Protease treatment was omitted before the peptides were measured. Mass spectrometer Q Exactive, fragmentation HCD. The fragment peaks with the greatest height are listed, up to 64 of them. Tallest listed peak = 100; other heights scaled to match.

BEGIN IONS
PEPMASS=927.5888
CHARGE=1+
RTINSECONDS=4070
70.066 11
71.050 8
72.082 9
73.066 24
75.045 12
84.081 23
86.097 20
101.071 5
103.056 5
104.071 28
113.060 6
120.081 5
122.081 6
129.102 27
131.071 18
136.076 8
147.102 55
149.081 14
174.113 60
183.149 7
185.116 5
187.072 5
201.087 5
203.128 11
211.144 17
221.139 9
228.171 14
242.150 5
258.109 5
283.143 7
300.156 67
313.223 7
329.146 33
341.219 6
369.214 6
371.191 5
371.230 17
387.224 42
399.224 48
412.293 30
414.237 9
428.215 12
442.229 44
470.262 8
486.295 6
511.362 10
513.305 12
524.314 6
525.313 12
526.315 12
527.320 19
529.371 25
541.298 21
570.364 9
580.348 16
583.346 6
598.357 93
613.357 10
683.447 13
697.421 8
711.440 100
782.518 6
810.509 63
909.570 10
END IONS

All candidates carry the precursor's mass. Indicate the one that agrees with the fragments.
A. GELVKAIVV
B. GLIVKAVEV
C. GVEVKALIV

The answer is A. Matched b and y ions: 8 for A, 2 for B and 3 for C.

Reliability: confident, 99%
Fragment annotation:
- Imm-V, 72.082
- Imm-K-NH3, 84.081
- Imm-L/I, 86.097
- b2+, 187.072
- b3+, 300.156
- int. KAI, 313.223
- a4+, 371.230
- b4+, 399.224
- int. LVKA, 412.293
- b5+, 527.320
- y5+, 529.371
- a6+, 570.364
- b6-H2O+, 580.348
- b6+, 598.357
- a7+, 683.447
- b7+, 711.440
- a8+, 782.518
- b8+, 810.509
- prec-H2O+, 909.570